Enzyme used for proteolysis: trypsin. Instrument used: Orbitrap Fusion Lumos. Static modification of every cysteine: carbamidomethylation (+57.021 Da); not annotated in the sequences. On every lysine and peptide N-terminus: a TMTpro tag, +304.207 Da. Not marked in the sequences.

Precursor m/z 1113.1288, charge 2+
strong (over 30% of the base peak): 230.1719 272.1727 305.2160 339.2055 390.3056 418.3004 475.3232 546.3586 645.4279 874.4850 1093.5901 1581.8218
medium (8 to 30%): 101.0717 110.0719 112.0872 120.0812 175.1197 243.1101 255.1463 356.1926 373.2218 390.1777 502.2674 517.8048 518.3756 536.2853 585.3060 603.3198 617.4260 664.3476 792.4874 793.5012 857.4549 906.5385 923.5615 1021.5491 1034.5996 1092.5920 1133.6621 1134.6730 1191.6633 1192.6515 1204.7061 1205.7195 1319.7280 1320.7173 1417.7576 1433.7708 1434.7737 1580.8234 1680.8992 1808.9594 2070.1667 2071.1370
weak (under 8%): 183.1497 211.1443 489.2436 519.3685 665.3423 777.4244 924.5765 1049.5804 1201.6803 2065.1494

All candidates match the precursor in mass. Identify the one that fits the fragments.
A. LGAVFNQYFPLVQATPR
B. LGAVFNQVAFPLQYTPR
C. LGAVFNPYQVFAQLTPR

LGAVFNQVAFPLQYTPR, labeled B.

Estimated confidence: very high, 99%
Peak labels:
101.0717 immonium Q
112.0872 immonium R-NH3
120.0812 immonium F
175.1197 y1
183.1497 int. PL-CO
211.1443 int. PL
243.1101 int. NQ
255.1463 y2-NH3
272.1727 y2
305.2160 whole tag
339.2055 int. PLQ
356.1926 y3-NH3
373.2218 y3
390.1777 int. FNQ
390.3056 a1
418.3004 b1
475.3232 b2
502.2674 y8-H2O 2+
536.2853 y4
546.3586 b3
603.3198 int. PLQYT
645.4279 b4
664.3476 y5
777.4244 y6
792.4874 b5
857.4549 y7-NH3
874.4850 y7
906.5385 b6
1021.5491 y8
1034.5996 b7
1092.5920 y9
1133.6621 b8
1134.6730 b8 M+1
1191.6633 y10
1204.7061 b9
1205.7195 b9 M+1
1319.7280 y11
1433.7708 y12
1580.8234 y13